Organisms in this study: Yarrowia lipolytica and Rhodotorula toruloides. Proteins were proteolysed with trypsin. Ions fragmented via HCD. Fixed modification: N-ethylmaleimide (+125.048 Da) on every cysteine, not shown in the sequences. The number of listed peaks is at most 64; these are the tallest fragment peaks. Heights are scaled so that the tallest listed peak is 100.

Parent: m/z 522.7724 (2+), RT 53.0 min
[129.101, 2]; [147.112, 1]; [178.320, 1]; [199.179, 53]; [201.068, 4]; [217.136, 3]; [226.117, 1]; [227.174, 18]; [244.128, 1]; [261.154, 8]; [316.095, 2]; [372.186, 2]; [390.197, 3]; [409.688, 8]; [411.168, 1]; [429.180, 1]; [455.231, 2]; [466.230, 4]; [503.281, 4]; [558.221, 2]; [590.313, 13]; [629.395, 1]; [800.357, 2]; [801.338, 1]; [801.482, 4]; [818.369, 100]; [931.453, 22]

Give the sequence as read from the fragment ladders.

Given a precursor m/z of 522.7724 and a charge of 2+, the neutral mass equals 1043.530 Da.

From the C-terminus, the y series, with water plus one proton (19.018) as its origin:
y1 147.112: +128.094 = K
y2 261.154: +114.042 = N
y3 390.197: +129.043 = E
y4 503.281: +113.084 = L/I
y5 590.313: +87.032 = S
y6 818.369: +228.056 = C(+125.05)
y7 931.453: +113.084 = L/I
From: last y ion; to: whole peptide (MH+); difference: 113.08 = L/I

b ladder, read from the N-terminal end, beginning with a proton (1.007):
b2 227.174: +226.167 = tentatively L/I + L/I
b3 455.231: +228.057 = C(+125.05)

The matching peptide is LLCSLENK; 1043.532 Da is its calculated mass. The mass differences alone cannot distinguish L from I.

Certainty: confident
Fragment assignments:
129.101 y1-H2O
147.112 y1
199.179 a2
227.174 b2
244.128 y2-NH3
261.154 y2
316.095 internal CS
372.186 y3-H2O
390.197 y3
409.688 y6++
411.168 internal LCS-H2O
429.180 internal LCS
455.231 b3
466.230 y7++
503.281 y4
558.221 internal CSLE
590.313 y5
800.357 y6-H2O
801.338 y6-NH3
818.369 y6
931.453 y7